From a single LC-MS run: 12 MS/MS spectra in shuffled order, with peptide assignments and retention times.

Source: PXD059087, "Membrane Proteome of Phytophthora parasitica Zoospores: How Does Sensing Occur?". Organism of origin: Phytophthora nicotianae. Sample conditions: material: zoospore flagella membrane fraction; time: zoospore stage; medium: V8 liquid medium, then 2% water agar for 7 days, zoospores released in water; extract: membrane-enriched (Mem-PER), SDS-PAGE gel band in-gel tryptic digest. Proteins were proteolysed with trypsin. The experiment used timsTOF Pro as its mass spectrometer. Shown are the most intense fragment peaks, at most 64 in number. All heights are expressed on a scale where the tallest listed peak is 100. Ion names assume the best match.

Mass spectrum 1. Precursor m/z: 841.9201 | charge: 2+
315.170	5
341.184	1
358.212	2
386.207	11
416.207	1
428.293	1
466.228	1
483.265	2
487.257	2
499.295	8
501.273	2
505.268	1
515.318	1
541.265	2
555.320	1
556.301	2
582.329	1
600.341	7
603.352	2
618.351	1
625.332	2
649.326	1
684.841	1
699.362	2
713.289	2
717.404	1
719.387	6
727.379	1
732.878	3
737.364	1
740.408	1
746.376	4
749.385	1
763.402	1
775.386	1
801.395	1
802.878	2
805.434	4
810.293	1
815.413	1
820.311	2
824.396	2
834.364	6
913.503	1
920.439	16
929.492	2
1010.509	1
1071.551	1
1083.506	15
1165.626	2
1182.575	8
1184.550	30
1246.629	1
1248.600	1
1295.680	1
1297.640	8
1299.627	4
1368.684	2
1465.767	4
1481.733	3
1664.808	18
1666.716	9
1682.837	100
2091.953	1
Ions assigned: 315.170 -> b3, 358.212 -> a4, 386.207 -> b4, 499.295 -> b5, 582.329 -> b6-H2O, 600.341 -> b6, 603.352 -> y5, 649.326 -> y11++, 684.841 -> y12++, 732.878 -> y13-NH3++, 746.376 -> b7-NH3, 763.402 -> b7, 920.439 -> y8, 1083.506 -> y9, 1184.550 -> y10, 1248.600 -> b12-H2O, 1297.640 -> y11, 1368.684 -> y12, 1682.837 -> prec
Possible identities:
#1 SNLAITYSDDSVLER (99%)
Retention time: 28.7 min

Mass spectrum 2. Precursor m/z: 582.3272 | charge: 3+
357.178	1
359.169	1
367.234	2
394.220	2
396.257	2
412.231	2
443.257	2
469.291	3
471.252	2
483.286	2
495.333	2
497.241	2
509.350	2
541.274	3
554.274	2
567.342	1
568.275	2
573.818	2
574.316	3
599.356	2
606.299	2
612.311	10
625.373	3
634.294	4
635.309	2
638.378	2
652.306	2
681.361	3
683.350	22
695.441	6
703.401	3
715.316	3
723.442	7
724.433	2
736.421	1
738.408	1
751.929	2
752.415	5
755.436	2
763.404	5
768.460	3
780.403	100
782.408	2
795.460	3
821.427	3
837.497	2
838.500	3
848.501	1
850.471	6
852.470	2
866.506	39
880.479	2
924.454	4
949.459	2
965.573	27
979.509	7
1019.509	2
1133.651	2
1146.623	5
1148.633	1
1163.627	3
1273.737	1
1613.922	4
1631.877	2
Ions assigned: 367.234 -> internal PVAV, 394.220 -> y3-H2O, 412.231 -> y3, 471.252 -> b4, 483.286 -> b9++, 541.274 -> y4, 567.342 -> b11++, 573.818 -> y11++, 574.316 -> y11++ 13C, 612.311 -> y5, 634.294 -> internal PAAEQH, 683.350 -> y6, 751.929 -> y14++, 780.403 -> y7, 795.460 -> b7, 838.500 -> a8, 848.501 -> b8-H2O, 866.506 -> b8, 965.573 -> b9, 1133.651 -> b11, 1146.623 -> y11, 1631.877 -> y15
Possible identities:
#1 IEDLKPVAVPAAEQHK (99%)
Retention time: 15.3 min

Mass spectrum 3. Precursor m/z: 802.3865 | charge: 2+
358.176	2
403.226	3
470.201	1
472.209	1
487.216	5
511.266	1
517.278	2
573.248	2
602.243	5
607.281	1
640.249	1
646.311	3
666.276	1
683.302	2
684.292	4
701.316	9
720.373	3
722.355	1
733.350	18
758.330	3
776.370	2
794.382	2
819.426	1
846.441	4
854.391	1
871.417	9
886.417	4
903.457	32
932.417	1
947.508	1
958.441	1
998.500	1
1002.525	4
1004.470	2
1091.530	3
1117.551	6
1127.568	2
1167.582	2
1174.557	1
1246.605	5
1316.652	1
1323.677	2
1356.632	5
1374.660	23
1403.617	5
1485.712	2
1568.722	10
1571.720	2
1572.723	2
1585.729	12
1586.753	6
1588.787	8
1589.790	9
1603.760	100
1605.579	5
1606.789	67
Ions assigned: 358.176 -> b3, 403.226 -> y3, 472.209 -> internal QEDV, 487.216 -> b4, 517.278 -> y4, 602.243 -> b5, 646.311 -> y5, 683.302 -> b6-H2O, 684.292 -> b6-NH3, 701.316 -> b6, 733.350 -> y6, 758.330 -> b7, 846.441 -> y7, 854.391 -> b8-NH3, 871.417 -> b8, 886.417 -> y8-NH3, 903.457 -> y8, 958.441 -> b9, 1002.525 -> y9, 1117.551 -> y10, 1246.605 -> y11, 1356.632 -> y12-H2O, 1374.660 -> y12, 1603.760 -> prec
Possible identities:
#1 TQQEDVGISENEVR (99%)
Retention time: 15.1 min

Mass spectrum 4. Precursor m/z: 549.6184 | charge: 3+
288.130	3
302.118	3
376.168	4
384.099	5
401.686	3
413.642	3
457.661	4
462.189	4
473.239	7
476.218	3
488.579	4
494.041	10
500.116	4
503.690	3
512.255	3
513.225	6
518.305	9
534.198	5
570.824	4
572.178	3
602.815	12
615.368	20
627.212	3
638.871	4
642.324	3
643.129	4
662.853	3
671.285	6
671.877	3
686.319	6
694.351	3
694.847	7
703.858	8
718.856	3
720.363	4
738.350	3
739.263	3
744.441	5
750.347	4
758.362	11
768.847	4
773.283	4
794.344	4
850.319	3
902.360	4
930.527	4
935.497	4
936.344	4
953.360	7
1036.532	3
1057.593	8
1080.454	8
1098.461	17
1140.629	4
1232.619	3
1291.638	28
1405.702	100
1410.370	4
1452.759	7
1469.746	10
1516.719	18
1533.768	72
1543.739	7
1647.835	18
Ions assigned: 518.305 -> y4, 602.815 -> y10++, 615.368 -> y5, 694.351 -> y12-H2O++, 694.847 -> y12-NH3++, 758.362 -> y13-H2O++, 1057.593 -> y9, 1140.629 -> y10-CH4SO, 1291.638 -> y11, 1405.702 -> y12, 1516.719 -> y13-NH3, 1533.768 -> y13
Possible identities:
#1 IQNSM[Oxidation]QGEKPVLMR (99%)
Retention time: 10.9 min

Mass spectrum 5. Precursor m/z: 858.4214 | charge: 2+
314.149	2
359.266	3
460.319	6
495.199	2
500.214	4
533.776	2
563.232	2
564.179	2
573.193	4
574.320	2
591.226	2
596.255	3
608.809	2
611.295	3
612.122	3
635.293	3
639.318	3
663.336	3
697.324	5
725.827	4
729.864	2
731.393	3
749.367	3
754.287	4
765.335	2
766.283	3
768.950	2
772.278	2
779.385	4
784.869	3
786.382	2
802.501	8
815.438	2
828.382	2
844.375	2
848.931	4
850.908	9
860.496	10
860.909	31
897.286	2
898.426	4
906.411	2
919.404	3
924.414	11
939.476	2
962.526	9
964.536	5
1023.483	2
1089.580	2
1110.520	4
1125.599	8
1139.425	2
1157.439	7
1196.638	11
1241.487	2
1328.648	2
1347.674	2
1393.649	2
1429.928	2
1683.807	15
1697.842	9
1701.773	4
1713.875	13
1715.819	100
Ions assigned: 359.266 -> y3, 460.319 -> y4, 591.226 -> b6, 754.287 -> b7, 786.382 -> y14++, 802.501 -> y8, 897.286 -> b8-NH3, 962.526 -> y9, 1125.599 -> y10, 1139.425 -> b11-H2O, 1157.439 -> b11, 1196.638 -> y11, 1715.819 -> prec
Possible identities:
#1 GSNTC[Carbamidomethyl]AYC[Carbamidomethyl]SGVVTVLK (90%)
Retention time: 25.6 min

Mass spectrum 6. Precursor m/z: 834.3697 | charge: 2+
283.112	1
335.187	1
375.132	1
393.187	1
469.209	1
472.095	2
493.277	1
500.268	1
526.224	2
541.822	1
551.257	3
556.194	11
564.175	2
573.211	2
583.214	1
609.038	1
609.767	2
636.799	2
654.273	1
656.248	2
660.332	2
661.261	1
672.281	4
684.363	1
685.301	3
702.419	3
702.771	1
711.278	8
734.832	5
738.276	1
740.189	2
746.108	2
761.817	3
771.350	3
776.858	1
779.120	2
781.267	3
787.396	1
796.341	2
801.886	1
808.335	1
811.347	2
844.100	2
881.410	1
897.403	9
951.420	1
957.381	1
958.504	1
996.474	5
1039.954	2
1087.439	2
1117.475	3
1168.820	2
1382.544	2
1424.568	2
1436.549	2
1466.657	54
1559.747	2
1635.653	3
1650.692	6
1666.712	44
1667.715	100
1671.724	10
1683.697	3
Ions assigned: 551.257 -> y5, 556.194 -> b5-NH3, 573.211 -> b5, 654.273 -> b6-H2O, 672.281 -> b6, 685.301 -> y12++, 711.278 -> y6, 771.350 -> b7, 1117.475 -> b10, 1466.657 -> y13
Possible identities:
#1 SNPNC[Carbamidomethyl]VVSVC[Carbamidomethyl]GEMSK (99%)
Retention time: 18.2 min

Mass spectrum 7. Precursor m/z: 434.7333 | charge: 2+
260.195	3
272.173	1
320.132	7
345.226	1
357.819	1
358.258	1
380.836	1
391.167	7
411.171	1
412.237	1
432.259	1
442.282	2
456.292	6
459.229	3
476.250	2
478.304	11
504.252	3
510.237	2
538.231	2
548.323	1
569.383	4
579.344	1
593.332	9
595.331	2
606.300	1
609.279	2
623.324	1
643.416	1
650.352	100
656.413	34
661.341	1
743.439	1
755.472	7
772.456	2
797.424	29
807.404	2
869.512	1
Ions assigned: 260.195 -> y2, 391.167 -> b4, 478.304 -> y4, 510.237 -> a5, 538.231 -> b5, 593.332 -> y5, 650.352 -> y6, 797.424 -> y7
Possible identities:
#1 AFGDFALK (99%)
Retention time: 27.5 min

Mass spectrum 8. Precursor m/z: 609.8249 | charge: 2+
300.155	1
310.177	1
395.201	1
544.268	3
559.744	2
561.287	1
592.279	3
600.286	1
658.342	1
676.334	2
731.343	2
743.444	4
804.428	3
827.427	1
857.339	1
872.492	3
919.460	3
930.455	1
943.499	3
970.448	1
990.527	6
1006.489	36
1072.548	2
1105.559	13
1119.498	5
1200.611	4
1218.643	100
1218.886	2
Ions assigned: 544.268 -> y9-H2O++, 658.342 -> b6, 676.334 -> y5, 804.428 -> y6, 919.460 -> y7, 943.499 -> b8, 1006.489 -> y8, 1072.548 -> b9, 1105.559 -> y9, 1218.643 -> prec
Possible identities:
#1 IVSDKDWVEK (99%)
Retention time: 12.6 min

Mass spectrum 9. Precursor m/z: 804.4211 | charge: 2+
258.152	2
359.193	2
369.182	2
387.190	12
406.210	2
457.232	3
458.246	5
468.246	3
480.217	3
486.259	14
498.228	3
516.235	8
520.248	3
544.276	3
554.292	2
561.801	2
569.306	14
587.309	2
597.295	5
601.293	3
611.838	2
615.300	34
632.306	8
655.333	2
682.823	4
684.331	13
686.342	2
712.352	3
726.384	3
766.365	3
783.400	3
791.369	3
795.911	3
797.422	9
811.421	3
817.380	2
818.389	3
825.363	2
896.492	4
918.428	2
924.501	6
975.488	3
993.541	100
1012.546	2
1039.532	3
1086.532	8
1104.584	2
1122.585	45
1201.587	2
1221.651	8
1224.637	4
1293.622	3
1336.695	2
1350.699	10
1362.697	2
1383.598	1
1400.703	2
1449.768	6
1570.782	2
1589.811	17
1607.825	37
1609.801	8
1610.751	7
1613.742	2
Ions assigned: 359.193 -> a4, 369.182 -> b4-H2O, 387.190 -> b4, 457.232 -> internal VEVE, 468.246 -> b5-H2O, 486.259 -> b5, 561.801 -> y10++, 569.306 -> y5, 587.309 -> a6, 597.295 -> b6-H2O, 615.300 -> b6, 684.331 -> y6, 712.352 -> b7, 795.911 -> prec-NH3++, 797.422 -> y7, 811.421 -> b8, 896.492 -> y8, 924.501 -> b9, 993.541 -> y9, 1039.532 -> b10, 1104.584 -> y10-H2O, 1122.585 -> y10, 1221.651 -> y11, 1350.699 -> y12, 1449.768 -> y13, 1607.825 -> prec
Possible identities:
#1 SAVEVEPVLDPNNPK (99%)
Retention time: 25.0 min

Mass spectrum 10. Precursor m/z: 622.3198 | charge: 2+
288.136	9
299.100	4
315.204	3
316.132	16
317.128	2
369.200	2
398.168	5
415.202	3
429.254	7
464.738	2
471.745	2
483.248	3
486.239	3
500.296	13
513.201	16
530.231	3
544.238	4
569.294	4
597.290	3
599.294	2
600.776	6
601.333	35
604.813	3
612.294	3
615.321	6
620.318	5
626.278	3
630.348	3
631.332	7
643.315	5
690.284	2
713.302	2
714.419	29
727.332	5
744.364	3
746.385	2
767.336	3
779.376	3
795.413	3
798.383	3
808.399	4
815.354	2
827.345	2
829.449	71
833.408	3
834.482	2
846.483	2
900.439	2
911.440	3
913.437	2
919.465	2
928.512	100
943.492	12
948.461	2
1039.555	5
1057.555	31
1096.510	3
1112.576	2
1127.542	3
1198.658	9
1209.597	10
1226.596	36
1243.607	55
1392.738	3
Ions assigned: 288.136 -> a2, 315.204 -> y3, 316.132 -> b2, 415.202 -> b3, 429.254 -> y4, 500.296 -> y5, 530.231 -> b4, 601.333 -> y6, 615.321 -> a5, 643.315 -> b5, 714.419 -> y7, 744.364 -> b6, 829.449 -> y8, 911.440 -> b8-H2O, 928.512 -> y9, 1039.555 -> y10-H2O, 1057.555 -> y10
Possible identities:
#1 WEVDLTANPAK (99%)
Retention time: 27.4 min

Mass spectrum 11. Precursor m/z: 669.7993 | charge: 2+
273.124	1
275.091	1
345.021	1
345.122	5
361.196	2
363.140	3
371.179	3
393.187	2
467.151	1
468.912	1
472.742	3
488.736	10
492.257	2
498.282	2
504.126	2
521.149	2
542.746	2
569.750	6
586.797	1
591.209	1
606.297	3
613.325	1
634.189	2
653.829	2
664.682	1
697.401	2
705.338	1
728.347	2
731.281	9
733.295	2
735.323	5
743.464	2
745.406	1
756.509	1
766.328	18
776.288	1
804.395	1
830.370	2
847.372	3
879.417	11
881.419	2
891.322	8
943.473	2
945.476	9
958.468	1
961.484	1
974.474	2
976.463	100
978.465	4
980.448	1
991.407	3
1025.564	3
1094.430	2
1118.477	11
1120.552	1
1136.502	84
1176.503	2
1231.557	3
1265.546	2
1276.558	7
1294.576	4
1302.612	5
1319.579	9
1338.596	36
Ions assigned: 345.122 -> b3-H2O, 363.140 -> b3, 371.179 -> internal C[Carbamidomethyl]PL, 488.736 -> y8++, 492.257 -> y4, 521.149 -> internal C[Carbamidomethyl]NMD, 606.297 -> y5, 733.295 -> b6, 766.328 -> y6, 879.417 -> y7, 958.468 -> y8-H2O, 976.463 -> y8, 1118.477 -> y9-H2O, 1136.502 -> y9, 1338.596 -> prec
Possible identities:
#1 TTC[Carbamidomethyl]PLC[Carbamidomethyl]NMDVK (99%)
Retention time: 18.7 min

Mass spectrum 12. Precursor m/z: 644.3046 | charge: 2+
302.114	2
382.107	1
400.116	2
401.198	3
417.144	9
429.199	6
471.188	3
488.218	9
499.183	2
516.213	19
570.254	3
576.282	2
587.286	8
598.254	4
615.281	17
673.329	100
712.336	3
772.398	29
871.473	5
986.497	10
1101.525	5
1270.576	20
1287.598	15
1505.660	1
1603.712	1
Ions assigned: 302.114 -> b2, 417.144 -> b3, 429.199 -> internal DDVV, 488.218 -> a4, 516.213 -> b4, 576.282 -> y6, 587.286 -> a5, 615.281 -> b5, 673.329 -> y7, 712.336 -> b6, 772.398 -> y8, 871.473 -> y9, 986.497 -> y10, 1101.525 -> y11, 1287.598 -> prec
Possible identities:
#1 WDDVVPGGSEAR (99%)
Retention time: 19.4 min